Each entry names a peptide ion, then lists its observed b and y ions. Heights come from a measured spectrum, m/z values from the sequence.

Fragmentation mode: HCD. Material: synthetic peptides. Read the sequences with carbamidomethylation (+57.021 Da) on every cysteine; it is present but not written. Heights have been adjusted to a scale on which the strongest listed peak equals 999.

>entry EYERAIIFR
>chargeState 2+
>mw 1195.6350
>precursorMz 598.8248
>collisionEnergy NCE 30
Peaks
[175.119,699](y1) [293.113,70](b2) [322.187,210](y2) [388.250,559](y6^2)
[435.271,270](y3) [452.772,80](y7^2) [534.303,999](y8^2) [548.355,170](y4)
[578.257,70](b4) [619.393,400](y5) [649.294,30](b5) [762.378,180](b6)
[875.462,470](b7) [1022.531,430](b8)

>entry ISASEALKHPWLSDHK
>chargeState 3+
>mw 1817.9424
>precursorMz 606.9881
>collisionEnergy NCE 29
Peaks
[147.113,474](y1) [201.123,384](b2) [272.160,38](b3) [284.172,551](y2)
[399.199,38](y3) [441.727,256](y7^2) [486.231,64](y4) [559.272,77](b6)
[574.304,51](y9^2) [599.315,154](y5) [610.825,38](b11^2) [630.846,51](y10^2)
[666.365,128](y11^2) [667.367,77](b12^2) [730.886,115](y12^2) [768.396,282](b14^2)
[774.402,371](y13^2) [785.394,90](y6) [809.920,679](y14^2) [836.926,102](b15^2)
[853.436,999](y15^2) [882.447,269](y7) [937.510,38](b9) [1019.506,128](y8)
[1147.601,38](y9)

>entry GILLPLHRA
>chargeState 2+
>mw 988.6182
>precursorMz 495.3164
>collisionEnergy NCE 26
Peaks
[171.113,90](b2) [246.156,10](y2) [284.197,549](b3) [297.180,200](y5^2)
[353.722,100](y6^2) [383.215,30](y3) [397.281,50](b4) [410.264,60](y7^2)
[496.299,20](y4) [593.352,999](y5) [706.436,140](y6) [819.520,90](y7)

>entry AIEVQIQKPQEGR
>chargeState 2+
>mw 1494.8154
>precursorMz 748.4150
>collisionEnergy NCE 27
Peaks
[175.119,40](y1) [185.128,280](b2) [232.140,200](y2) [314.171,519](b3)
[361.183,40](y3) [413.239,260](b4) [478.270,40](y8^2) [489.242,30](y4)
[541.298,320](b5) [542.299,270](y9^2) [586.294,999](y5) [591.833,549](y10^2)
[654.382,280](b6) [656.354,559](y11^2) [712.896,70](y12^2) [714.389,430](y6)
[782.441,110](b7) [842.448,619](y7) [910.536,60](b8) [955.532,440](y8)
[1007.588,10](b9) [1083.591,400](y9) [1135.647,10](b10) [1182.659,110](y10)
[1264.690,70](b11) [1311.702,100](y11)

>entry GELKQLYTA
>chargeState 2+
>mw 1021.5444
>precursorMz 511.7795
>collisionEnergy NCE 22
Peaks
[187.071,160](b2) [191.103,849](y2) [300.155,50](b3) [335.200,20](b6^2)
[354.166,160](y3) [416.732,150](b7^2) [418.747,50](y7^2) [428.250,20](b4)
[467.250,639](y4) [556.309,40](b5) [595.309,20](y5) [669.393,420](b6)
[723.404,120](y6) [832.456,999](b7) [836.488,170](y7) [933.504,100](b8)

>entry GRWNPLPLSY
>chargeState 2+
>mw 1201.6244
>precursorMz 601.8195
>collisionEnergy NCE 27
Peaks
[182.081,140](y1) [269.113,330](y2) [306.156,70](b5^2) [362.698,70](b6^2)
[382.197,20](y3) [411.224,200](b7^2) [467.767,50](b8^2) [479.250,509](y4)
[511.283,50](b9^2) [514.252,140](b4) [611.305,30](b5) [689.387,30](y6)
[724.389,999](b6) [934.526,280](b8) [1021.558,90](b9)

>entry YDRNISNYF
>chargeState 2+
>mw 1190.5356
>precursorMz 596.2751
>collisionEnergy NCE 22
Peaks
[166.086,450](y1) [279.098,30](b2) [329.150,490](y2) [432.204,180](b7^2)
[435.199,20](b3) [443.193,50](y3) [513.736,689](b8^2) [530.225,70](y4)
[549.242,30](b4) [662.326,330](b5) [749.358,240](b6) [863.401,999](b7)
[1026.464,559](b8) [1028.480,30](y8)